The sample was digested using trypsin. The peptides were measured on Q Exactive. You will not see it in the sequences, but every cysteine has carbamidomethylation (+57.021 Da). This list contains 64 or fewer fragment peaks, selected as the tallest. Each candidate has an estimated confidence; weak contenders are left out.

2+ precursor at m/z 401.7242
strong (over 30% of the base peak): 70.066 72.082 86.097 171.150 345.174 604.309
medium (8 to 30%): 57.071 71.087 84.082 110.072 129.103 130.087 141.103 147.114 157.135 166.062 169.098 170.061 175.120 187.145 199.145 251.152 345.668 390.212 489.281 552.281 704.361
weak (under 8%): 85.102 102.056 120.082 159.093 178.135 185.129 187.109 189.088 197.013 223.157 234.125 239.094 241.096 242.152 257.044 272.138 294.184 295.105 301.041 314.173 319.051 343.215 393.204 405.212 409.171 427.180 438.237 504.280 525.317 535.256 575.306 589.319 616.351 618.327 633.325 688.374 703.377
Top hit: VVDVTNR
P(correct): 99%
Modifications: none | Calculated monoisotopic mass: 801.4345 Da | Error: -0.8 ppm | Share of listed intensity explained: 35% | Cleavages seen: 5 of 6 | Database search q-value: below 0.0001
Fragment matches: 72.082: V immonium, 171.150: a2, 175.120: y1, 199.145: b2, 272.138: y2-NH3, 314.173: b3, 390.212: y3, 489.281: y4, 604.309: y5, 703.377: y6